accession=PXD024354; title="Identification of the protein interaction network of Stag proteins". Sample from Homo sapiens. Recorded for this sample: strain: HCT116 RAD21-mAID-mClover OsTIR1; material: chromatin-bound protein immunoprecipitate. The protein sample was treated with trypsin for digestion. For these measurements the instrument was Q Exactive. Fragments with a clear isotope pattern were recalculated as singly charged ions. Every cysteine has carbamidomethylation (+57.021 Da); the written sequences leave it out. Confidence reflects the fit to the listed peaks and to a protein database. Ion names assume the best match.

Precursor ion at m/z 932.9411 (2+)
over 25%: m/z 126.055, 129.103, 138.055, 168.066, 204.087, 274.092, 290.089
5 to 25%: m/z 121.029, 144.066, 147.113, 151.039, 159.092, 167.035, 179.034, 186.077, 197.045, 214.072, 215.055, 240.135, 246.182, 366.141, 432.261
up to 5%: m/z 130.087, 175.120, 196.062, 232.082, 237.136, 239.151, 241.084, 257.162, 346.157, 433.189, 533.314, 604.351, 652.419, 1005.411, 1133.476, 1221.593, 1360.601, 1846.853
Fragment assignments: 129.103 -> y1-H2O+; 130.087 -> y1-NH3+; 147.113 -> y1+; 159.092 -> immonium W; 239.151 -> b2-H2O+; 240.135 -> b2-NH3+; 246.182 -> y2+; 257.162 -> b2+; 432.261 -> y3+; 533.314 -> y4+; 604.351 -> y5+; 1005.411 -> b8+; 1133.476 -> b9+; 1221.593 -> y10+
Suggested sequence: KQEEEETMQQATWVK
Match confidence: 0.90
PTMs: none
Chemical formula: C79H125N21O29S
Calculated monoisotopic mass: 1863.8673 Da
Error: +0.2 ppm
Bond coverage: 9 of 14